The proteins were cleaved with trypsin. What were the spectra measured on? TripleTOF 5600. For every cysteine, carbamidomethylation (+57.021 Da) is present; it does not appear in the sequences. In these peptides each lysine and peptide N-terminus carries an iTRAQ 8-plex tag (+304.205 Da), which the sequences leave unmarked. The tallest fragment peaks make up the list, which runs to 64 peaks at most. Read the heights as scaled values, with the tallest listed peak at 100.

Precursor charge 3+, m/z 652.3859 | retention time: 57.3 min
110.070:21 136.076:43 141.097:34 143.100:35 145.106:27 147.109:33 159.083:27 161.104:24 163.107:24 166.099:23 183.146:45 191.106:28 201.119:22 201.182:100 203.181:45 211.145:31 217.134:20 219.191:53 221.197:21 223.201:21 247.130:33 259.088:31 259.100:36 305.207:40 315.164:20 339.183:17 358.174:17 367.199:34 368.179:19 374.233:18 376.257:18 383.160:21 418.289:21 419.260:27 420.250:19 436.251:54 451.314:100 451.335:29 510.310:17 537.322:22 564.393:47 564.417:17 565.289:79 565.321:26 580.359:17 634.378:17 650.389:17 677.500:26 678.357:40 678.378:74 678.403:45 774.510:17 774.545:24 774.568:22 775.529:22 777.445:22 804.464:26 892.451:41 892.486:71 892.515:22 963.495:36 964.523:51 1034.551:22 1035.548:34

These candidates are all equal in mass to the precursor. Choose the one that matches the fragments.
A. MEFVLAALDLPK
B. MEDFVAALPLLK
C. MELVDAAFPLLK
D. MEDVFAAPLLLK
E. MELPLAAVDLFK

MELVDAAFPLLK, choice C.

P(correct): 0.99
Peak identities: 436.251: b1; 451.314: y1; 564.393: y2; 565.289: b2; 650.389: a3; 678.378: b3; 774.545: y4; 777.445: b4; 892.486: b5; 963.495: b6; 1034.551: b7